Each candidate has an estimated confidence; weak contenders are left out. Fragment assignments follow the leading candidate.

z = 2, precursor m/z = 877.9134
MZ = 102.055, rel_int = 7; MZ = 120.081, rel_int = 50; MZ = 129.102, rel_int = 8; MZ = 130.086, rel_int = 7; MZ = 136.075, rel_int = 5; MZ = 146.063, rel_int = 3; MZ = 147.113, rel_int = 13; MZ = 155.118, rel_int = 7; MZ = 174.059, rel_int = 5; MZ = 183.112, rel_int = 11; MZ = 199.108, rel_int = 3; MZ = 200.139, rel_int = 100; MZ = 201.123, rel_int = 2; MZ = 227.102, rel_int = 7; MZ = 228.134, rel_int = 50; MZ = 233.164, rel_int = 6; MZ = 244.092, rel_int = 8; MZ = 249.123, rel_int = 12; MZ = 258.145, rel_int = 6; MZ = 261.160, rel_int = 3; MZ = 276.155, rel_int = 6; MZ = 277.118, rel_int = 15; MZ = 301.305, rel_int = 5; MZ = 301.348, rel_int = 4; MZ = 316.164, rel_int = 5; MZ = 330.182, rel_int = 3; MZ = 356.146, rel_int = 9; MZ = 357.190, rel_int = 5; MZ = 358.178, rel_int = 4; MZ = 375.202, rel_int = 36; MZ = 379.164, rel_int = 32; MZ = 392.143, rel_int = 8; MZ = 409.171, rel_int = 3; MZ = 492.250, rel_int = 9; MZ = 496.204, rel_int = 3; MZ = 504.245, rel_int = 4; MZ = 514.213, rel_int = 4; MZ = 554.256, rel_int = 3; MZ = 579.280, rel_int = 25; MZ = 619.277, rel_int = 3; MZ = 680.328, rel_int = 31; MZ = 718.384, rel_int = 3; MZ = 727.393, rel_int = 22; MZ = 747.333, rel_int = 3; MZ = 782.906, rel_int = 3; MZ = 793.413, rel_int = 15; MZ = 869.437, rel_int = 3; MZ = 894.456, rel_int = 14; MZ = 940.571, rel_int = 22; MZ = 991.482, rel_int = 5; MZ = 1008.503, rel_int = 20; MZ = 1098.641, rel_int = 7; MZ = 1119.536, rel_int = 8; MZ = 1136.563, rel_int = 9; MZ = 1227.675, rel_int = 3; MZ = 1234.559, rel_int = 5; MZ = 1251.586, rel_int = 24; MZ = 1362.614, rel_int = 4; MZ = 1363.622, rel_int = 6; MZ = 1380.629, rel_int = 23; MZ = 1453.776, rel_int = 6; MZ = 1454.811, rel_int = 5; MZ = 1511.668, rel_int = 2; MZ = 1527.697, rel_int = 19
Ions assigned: 200.139 -> a2 | 228.134 -> b2 | 120.081 -> F immonium | 375.202 -> b3 | 379.164 -> y3 | 680.328 -> y6 | 579.280 -> y5 | 1251.586 -> y11 | 1380.629 -> y12 | 1008.503 -> y9 | 1527.697 -> y13 | 277.118 -> internal FE | 793.413 -> y7 | 894.456 -> y8 | 147.113 -> y1 | 249.123 -> internal FE-CO | 183.112 -> internal SI-H2O | 1136.563 -> y10 | 492.250 -> y4 | 1119.536 -> y10-NH3 | 244.092 -> internal DQ | 392.143 -> internal FED | 129.102 -> y1-H2O | 102.055 -> E immonium | 130.086 -> y1-NH3 | 276.155 -> y2 | 233.164 -> internal LF-CO | 258.145 -> y2-H2O | 1363.622 -> y12-H2O 13C | 357.190 -> b3-H2O | 991.482 -> y9-NH3 | 1234.559 -> y11-NH3 | 358.178 -> b3-NH3 | 1362.614 -> y12-H2O | 504.245 -> b4 | 261.160 -> internal LF | 619.277 -> b5 | 747.333 -> b6 | 201.123 -> internal SI
Candidate: NLFEDQNTLTSICEK
Assignment confidence: 99%
Modifications: none
Chemical formula: C74H119N19O28S
Mass error: -4.0 ppm
Bond coverage: 13 of 14
Source protein: Exportin-2 (Cse1l, Q9ERK4)
Residues: 332-346
Species: Mus musculus
Observed mass: 1753.812 Da

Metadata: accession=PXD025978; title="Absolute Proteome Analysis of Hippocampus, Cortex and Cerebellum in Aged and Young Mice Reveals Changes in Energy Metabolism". Species of origin: Mus musculus. Recorded for this sample: strain: C57BL/10J; extract: SDS lysate, MED FASP LysC and trypsin digest. The peptides result from digestion with trypsin. MS2 spectra: HCD, acquired on Q Exactive HF.